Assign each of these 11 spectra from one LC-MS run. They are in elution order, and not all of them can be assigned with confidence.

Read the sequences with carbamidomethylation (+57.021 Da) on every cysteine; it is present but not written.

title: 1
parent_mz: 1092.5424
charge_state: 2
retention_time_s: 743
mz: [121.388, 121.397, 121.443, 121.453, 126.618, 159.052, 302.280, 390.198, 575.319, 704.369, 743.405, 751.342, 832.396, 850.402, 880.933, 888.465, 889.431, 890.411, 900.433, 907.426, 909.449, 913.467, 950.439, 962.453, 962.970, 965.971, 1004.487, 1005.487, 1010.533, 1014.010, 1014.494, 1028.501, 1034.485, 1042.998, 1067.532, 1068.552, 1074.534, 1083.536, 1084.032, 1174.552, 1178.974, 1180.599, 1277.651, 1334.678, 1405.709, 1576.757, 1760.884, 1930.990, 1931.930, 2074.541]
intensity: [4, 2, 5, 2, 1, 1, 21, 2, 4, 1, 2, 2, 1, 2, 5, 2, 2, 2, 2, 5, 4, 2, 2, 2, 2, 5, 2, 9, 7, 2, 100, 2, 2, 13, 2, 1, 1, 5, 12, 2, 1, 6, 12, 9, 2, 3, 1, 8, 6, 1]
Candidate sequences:
  VGPP[+15.9949]GPSGNAGPP[+15.9949]GPP[+15.9949]GPAGKEGGK | 75%
  something unlisted | 25%
Precursor neutral mass: 2183.070 Da
Labelled peaks:
m/z 1014.494: y23++
m/z 1042.998: y24++
m/z 1084.032: p-NH3++
m/z 1277.651: y14+
m/z 1005.487: y23-H2O++
m/z 1334.678: y15+
m/z 1010.533: y11+
m/z 1180.599: y13+
m/z 1083.536: p-H2O++
m/z 907.426: b11+
m/z 880.933: y20++
m/z 965.971: y22++
m/z 909.449: y21++
m/z 575.319: y6+
m/z 1576.757: y18+
m/z 390.198: y4+
m/z 743.405: y8+
m/z 913.467: y10+
m/z 850.402: b10+
m/z 1405.709: y16+
m/z 1067.532: y12+
m/z 889.431: b11-H2O+
m/z 1174.552: b14+
m/z 900.433: y21-H2O++
m/z 1004.487: b12+
m/z 962.453: b22++
m/z 890.411: b11-NH3+
m/z 1034.485: y24-NH3++
m/z 832.396: y19++
m/z 1760.884: y20+

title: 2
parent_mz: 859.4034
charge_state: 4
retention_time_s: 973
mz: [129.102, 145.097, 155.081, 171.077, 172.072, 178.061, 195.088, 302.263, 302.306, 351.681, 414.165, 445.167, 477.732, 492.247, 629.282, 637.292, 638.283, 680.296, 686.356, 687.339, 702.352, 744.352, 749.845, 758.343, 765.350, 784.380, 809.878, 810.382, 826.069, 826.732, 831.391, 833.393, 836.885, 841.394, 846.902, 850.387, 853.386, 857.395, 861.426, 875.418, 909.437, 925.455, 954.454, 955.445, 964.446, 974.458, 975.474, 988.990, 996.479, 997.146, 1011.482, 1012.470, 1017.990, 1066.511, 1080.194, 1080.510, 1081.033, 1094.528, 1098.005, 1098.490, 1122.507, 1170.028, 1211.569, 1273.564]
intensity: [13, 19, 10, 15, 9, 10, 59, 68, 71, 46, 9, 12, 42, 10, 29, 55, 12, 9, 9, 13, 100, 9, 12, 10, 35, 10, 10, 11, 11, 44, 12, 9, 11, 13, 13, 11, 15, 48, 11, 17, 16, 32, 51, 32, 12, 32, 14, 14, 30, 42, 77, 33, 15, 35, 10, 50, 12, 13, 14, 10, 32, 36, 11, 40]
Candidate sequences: no reliable match
Precursor neutral mass: 3433.584 Da

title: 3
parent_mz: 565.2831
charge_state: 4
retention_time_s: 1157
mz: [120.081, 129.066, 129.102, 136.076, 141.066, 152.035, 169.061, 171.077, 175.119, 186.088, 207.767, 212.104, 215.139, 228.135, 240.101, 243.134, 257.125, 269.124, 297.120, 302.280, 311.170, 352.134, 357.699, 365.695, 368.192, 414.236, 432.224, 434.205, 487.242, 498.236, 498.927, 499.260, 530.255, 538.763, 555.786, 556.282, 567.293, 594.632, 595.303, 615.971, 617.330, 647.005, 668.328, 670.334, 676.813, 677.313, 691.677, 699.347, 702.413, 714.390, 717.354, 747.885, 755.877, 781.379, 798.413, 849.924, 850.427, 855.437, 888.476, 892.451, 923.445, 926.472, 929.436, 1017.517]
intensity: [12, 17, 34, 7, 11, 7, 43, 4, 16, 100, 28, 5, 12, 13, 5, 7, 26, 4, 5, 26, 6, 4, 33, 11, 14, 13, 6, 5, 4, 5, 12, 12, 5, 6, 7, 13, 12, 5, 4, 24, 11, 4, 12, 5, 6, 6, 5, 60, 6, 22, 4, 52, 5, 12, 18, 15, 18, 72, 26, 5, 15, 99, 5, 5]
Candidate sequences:
  GQAGVM[+15.9949]GFP[+15.9949]GPKGAAGEPGKAGER | 30%
  GQAGVM[+15.9949]GFPGP[+15.9949]KGAAGEPGKAGER | 5%
  something unlisted | 65%
Precursor neutral mass: 2257.103 Da
Labelled peaks, taking the likeliest candidate:
m/z 186.088: b2+
m/z 699.347: b16-H2O++
m/z 747.885: y16++
m/z 169.061: b2-NH3+
m/z 357.699: y7++
m/z 257.125: b3+
m/z 615.971: y19+++
m/z 714.390: y7+
m/z 850.427: y18++ isotope
m/z 129.066: internal-AG
m/z 175.119: y1+
m/z 923.445: y19++
m/z 849.924: y18++
m/z 228.135: internal-AGV
m/z 499.260: y16+++ isotope
m/z 120.081: imm(F)
m/z 498.927: y16+++
m/z 617.330: y6+
m/z 432.224: y4+
m/z 240.101: b3-NH3+
m/z 297.120: b4-NH3+
m/z 691.677: y22+++
m/z 352.134: internal-M[+15.9949]GF
m/z 171.077: internal-P[+15.9949]G

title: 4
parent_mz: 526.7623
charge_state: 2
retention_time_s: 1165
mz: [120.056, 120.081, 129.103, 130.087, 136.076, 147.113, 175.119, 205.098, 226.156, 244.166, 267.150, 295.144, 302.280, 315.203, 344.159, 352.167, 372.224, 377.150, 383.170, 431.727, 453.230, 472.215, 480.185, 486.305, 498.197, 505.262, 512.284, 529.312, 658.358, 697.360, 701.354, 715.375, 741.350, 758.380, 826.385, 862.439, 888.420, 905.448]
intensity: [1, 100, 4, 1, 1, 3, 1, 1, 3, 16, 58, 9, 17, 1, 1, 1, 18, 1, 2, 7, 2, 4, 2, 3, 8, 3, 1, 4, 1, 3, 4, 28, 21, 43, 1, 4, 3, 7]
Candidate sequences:
  FFGGDR[+0.9840]GAPK | 90%
Theoretical neutral mass: 1051.5087 Da
Share of listed intensity explained: 77%
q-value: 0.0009
Protein match: Myelin basic protein (MBP, P02686)
Residues: 178-187
Precursor neutral mass: 1051.510 Da
Labelled peaks:
m/z 120.081: imm(F)
m/z 267.150: a2+
m/z 758.380: y8+
m/z 741.350: y8-NH3+
m/z 372.224: y4+
m/z 244.166: y2+
m/z 295.144: b2+
m/z 905.448: y9+
m/z 129.103: y1-H2O+
m/z 529.312: y5+
m/z 701.354: y7+
m/z 888.420: y9-NH3+
m/z 226.156: y2-H2O+
m/z 147.113: y1+
m/z 453.230: y9++
m/z 352.167: b3+
m/z 130.087: y1-NH3+
m/z 315.203: y3+
m/z 205.098: internal-FG
m/z 512.284: y5-NH3+

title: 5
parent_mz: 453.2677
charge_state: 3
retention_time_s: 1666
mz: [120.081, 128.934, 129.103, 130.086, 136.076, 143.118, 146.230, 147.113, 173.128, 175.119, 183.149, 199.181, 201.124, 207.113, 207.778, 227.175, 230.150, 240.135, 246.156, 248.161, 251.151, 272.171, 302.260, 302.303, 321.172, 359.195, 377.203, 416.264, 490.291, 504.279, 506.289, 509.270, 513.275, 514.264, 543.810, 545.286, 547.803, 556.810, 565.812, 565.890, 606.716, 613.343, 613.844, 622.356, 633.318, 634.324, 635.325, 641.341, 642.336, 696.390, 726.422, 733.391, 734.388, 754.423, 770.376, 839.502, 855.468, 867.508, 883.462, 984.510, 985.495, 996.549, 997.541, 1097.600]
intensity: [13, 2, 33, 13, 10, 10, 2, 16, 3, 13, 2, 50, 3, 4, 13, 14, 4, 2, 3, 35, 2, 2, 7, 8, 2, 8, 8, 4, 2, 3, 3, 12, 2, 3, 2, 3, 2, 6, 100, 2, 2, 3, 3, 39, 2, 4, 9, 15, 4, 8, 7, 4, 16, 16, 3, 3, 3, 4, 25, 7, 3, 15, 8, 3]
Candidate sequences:
  LLLDRGAQIETK isolated at M+1 | 99%
Theoretical neutral mass: 1355.7773 Da
Share of listed intensity explained: 56%
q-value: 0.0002
Protein match: Ankyrin-1 (ANK1, P16157)
Residues: 257-268
Precursor neutral mass: 1356.781 Da (M+1 peak)
Labelled peaks:
m/z 565.812: y10++
m/z 199.181: a2+
m/z 622.356: y11++
m/z 248.161: y2+
m/z 129.103: y1-H2O+
m/z 147.113: y1+
m/z 227.175: b2+
m/z 130.086: y1-NH3+
m/z 509.270: y9++
m/z 377.203: y3+
m/z 359.195: y3-H2O+
m/z 556.810: y10-H2O++
m/z 230.150: y2-H2O+
m/z 867.508: b8+
m/z 613.844: y11-NH3++
m/z 613.343: y11-H2O++
m/z 490.291: y4+

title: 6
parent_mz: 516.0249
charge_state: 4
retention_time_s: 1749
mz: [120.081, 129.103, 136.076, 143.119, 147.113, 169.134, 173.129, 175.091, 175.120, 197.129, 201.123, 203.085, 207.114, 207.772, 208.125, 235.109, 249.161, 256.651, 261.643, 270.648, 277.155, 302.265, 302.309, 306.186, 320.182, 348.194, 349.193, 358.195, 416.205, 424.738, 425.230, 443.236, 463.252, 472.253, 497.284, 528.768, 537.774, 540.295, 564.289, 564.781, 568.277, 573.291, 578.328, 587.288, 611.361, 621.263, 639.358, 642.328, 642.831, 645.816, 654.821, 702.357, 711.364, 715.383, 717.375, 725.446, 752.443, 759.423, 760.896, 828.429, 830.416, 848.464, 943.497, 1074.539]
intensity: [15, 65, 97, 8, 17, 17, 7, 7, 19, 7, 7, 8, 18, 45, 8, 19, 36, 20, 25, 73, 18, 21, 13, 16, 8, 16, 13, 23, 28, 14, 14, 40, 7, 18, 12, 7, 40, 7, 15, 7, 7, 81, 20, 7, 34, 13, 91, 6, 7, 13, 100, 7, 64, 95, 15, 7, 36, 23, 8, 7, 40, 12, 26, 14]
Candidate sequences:
  GRQTPVLYAMLDHSRSTK isolated at M+1 | 99%
Theoretical neutral mass: 2059.0633 Da
Share of listed intensity explained: 79%
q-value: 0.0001
Protein match: Myelin protein P0 (MPZ, P25189)
Residues: 213-230
Precursor neutral mass: 2060.070 Da (M+1 peak)
Labelled peaks:
m/z 654.821: y11++
m/z 136.076: imm(Y)
m/z 715.383: y6+
m/z 639.358: b6+
m/z 573.291: y10++
m/z 270.648: b5++
m/z 129.103: y1-H2O+
m/z 711.364: y12++
m/z 537.774: y9++
m/z 830.416: y7+
m/z 443.236: b4+
m/z 249.161: internal-LY-CO
m/z 752.443: b7+
m/z 611.361: a6+
m/z 943.497: y8+
m/z 261.643: b5-H2O++
m/z 358.195: y6++
m/z 578.328: y5+
m/z 235.109: internal-YA
m/z 277.155: internal-LY
m/z 207.114: internal-YA-CO
m/z 472.253: y8++
m/z 147.113: y1+
m/z 169.134: internal-PV-CO
m/z 348.194: internal-LYA
m/z 564.289: y10-H2O++
m/z 425.230: b4-H2O+
m/z 1074.539: y9+
m/z 349.193: y6-H2O++
m/z 645.816: y11-H2O++
m/z 203.085: internal-AM
m/z 760.896: y13++
m/z 320.182: b6++
m/z 528.768: y9-H2O++
m/z 702.357: y12-H2O++
m/z 463.252: y8-H2O++
m/z 175.091: internal-AM-CO
m/z 197.129: internal-PV
m/z 540.295: b5+
m/z 564.781: y10-NH3++

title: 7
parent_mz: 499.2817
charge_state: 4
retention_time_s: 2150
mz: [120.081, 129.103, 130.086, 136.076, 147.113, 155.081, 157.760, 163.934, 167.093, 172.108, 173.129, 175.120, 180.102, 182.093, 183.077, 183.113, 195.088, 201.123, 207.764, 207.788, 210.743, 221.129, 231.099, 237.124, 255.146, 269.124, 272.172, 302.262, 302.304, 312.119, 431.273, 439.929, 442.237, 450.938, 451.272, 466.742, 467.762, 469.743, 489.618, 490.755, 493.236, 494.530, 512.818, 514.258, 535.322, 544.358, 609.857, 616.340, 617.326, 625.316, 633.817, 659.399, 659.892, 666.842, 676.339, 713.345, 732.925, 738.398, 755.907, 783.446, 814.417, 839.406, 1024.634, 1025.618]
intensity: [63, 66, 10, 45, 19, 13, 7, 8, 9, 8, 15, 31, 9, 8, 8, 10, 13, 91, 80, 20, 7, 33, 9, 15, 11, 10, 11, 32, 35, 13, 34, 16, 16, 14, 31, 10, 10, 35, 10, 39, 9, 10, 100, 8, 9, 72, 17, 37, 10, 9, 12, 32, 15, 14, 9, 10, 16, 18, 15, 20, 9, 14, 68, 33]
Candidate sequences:
  QAEVTFVGHPGNLVIKQR isolated at M+1 | 90%
Theoretical neutral mass: 1992.0905 Da
Share of listed intensity explained: 37%
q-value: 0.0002
Protein match: Nidogen-1 (NID1, P14543)
Residues: 519-536
Precursor neutral mass: 1993.098 Da (M+1 peak)
Labelled peaks:
m/z 512.818: y9++
m/z 544.358: y4+
m/z 1024.634: y9+
m/z 120.081: imm(F)
m/z 431.273: y3+
m/z 659.399: y12++
m/z 175.120: y1+
m/z 783.446: y14++
m/z 609.857: y11++
m/z 439.929: y12+++
m/z 732.925: y13++
m/z 666.842: b13-H2O++
m/z 312.119: b3-NH3+
m/z 269.124: internal-PGN
m/z 494.530: p-H2O++++
m/z 676.339: b6+
m/z 814.417: b8-H2O+
m/z 183.077: b2-NH3+
m/z 182.093: b2-H2O+
m/z 172.108: a2+

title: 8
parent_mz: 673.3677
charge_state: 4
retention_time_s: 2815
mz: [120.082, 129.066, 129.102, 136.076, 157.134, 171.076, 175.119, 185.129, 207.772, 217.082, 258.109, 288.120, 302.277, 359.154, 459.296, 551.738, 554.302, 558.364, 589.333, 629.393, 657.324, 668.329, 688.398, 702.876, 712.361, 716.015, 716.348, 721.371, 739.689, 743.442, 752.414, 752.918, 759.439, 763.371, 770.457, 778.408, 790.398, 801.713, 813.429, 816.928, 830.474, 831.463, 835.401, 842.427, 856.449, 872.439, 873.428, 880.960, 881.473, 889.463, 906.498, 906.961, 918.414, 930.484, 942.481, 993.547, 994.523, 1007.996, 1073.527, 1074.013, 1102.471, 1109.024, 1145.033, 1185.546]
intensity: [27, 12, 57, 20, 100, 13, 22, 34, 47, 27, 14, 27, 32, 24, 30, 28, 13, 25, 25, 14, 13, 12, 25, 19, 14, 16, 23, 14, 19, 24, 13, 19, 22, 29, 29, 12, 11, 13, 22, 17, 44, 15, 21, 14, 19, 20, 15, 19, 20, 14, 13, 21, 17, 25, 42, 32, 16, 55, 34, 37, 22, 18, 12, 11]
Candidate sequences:
  VKVGNEYVTKGQTVEQVSNAVGALAK isolated at M+1 | 90%
Theoretical neutral mass: 2688.4446 Da
Share of listed intensity explained: 25%
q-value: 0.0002
Protein match: Myosin-2 (MYH2, Q9UKX2)
Residues: 407-432
Precursor neutral mass: 2689.442 Da (M+1 peak)
Labelled peaks:
m/z 129.102: y1-H2O+
m/z 830.474: y9+
m/z 459.296: y5+
m/z 930.484: b17++
m/z 558.364: y6+
m/z 743.442: y8+
m/z 136.076: imm(Y)
m/z 872.439: b8-NH3+
m/z 880.960: b16++
m/z 702.876: b13++
m/z 752.918: b14++ isotope
m/z 816.928: b15++
m/z 629.393: y7+
m/z 889.463: b8+
m/z 752.414: b14++
m/z 790.398: b7+

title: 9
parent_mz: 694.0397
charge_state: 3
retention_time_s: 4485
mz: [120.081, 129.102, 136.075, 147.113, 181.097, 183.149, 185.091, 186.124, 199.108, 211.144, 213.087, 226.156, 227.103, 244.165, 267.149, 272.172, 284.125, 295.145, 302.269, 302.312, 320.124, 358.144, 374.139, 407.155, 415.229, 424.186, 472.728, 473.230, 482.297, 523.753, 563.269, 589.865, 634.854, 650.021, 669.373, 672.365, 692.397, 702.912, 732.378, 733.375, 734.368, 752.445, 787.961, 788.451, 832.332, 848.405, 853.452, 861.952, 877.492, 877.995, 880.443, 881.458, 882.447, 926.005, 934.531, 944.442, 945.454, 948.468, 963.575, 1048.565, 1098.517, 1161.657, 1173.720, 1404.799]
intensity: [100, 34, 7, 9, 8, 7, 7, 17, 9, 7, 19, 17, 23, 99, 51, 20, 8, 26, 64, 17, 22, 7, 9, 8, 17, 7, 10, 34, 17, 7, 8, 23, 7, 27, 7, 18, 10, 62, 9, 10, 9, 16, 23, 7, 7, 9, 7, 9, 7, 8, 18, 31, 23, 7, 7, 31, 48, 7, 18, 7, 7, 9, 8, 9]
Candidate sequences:
  MPEM[+15.9949]AVPEVRLPEVQLPK isolated at M+1 | 85%
  something unlisted | 15%
Theoretical neutral mass: 2078.0904 Da
Share of listed intensity explained: 29%
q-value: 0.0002
Protein match: Periaxin (PRX, Q9BXM0)
Residues: 670-687
Precursor neutral mass: 2079.097 Da (M+1 peak)
Labelled peaks:
m/z 244.165: y2+
m/z 702.912: y12++
m/z 129.102: y1-H2O+
m/z 650.021: y17+++
m/z 787.961: y14++
m/z 589.865: y10++
m/z 672.365: p-CH4SO+++
m/z 226.156: y2-H2O+
m/z 752.445: y13++
m/z 147.113: y1+
m/z 374.139: internal-PEM[+15.9949]
m/z 926.005: y16++
m/z 358.144: b3+

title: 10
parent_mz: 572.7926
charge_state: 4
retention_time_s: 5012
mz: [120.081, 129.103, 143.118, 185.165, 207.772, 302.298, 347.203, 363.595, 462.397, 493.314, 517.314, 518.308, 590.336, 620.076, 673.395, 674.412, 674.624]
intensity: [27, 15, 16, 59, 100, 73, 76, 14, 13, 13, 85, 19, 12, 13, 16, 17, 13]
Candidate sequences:
  LVSSENFDDYMKALGVGLATR isolated at M+2 | 60%
  something unlisted | 40%
Precursor neutral mass: 2287.141 Da (M+2 peak)
Labelled peaks:
m/z 517.314: y5+
m/z 347.203: y3+
m/z 185.165: a2+
m/z 120.081: imm(F)
m/z 673.395: y7+
m/z 493.314: y10++

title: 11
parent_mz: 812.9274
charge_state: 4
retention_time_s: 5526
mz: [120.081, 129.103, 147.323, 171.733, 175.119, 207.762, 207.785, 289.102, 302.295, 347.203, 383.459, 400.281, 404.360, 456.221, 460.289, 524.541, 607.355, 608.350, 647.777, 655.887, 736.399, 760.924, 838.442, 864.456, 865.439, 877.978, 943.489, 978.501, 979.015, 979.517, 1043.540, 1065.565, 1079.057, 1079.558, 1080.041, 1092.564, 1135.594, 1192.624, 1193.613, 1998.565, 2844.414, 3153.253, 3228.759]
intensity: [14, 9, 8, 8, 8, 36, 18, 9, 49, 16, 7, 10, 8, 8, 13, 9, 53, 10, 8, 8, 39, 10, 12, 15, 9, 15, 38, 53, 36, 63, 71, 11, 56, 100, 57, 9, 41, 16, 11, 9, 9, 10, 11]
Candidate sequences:
  AGAGALLRLPSERLDFSMAEALNQEFLATR isolated at M+1 | 90%
Theoretical neutral mass: 3246.6819 Da
Share of listed intensity explained: 65%
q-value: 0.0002
Protein match: Peripherin (PRPH, P41219)
Residues: 65-94
Precursor neutral mass: 3247.680 Da (M+1 peak)
Labelled peaks:
m/z 1079.558: b21++ isotope
m/z 1043.540: b20++
m/z 979.517: b19++ isotope
m/z 1079.057: b21++
m/z 978.501: y8+
m/z 607.355: y5+
m/z 1135.594: b22++
m/z 736.399: y6+
m/z 943.489: b18++
m/z 979.015: b19++
m/z 1192.624: b23++
m/z 347.203: y3+
m/z 864.456: y7+
m/z 877.978: b17++
m/z 120.081: imm(F)
m/z 460.289: y4+
m/z 760.924: b15++
m/z 175.119: y1+

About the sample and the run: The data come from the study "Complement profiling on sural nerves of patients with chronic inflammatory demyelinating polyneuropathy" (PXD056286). The sample is from Homo sapiens. Recorded for this sample: material: sural nerve. The proteins underwent trypsin digestion. Precursors were fragmented using HCD; instrument: Q Exactive HF.